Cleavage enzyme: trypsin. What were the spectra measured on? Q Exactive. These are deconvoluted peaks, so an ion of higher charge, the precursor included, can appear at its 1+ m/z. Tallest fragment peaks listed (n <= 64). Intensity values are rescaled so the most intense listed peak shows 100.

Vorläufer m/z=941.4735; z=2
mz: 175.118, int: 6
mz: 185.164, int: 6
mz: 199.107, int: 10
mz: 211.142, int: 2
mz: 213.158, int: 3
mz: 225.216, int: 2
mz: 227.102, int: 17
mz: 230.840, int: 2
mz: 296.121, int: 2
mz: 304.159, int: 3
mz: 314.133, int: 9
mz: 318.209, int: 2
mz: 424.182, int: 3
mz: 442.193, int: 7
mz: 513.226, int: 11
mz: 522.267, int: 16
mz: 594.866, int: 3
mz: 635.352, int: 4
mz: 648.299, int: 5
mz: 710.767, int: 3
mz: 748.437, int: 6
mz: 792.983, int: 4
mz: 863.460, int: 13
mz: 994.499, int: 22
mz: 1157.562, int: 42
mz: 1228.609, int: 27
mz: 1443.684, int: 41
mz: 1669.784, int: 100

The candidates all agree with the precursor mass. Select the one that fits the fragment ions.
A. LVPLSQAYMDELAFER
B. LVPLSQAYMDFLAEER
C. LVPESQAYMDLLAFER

C.

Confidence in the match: almost certain, 99%
Fragment assignments:
- 175.118: y1+
- 304.159: y2+
- 522.267: y4+
- 635.352: y5+
- 748.437: y6+
- 863.460: y7+
- 994.499: y8+
- 1157.562: y9+
- 1228.609: y10+
- 1443.684: y12+
- 1669.784: y14+
- 213.158: b2+
- 185.164: a2+
- 199.107: internal PE-CO
- 227.102: internal PE
- 296.121: internal PES-H2O
- 314.133: internal PES
- 442.193: internal PESQ
- 513.226: internal PESQA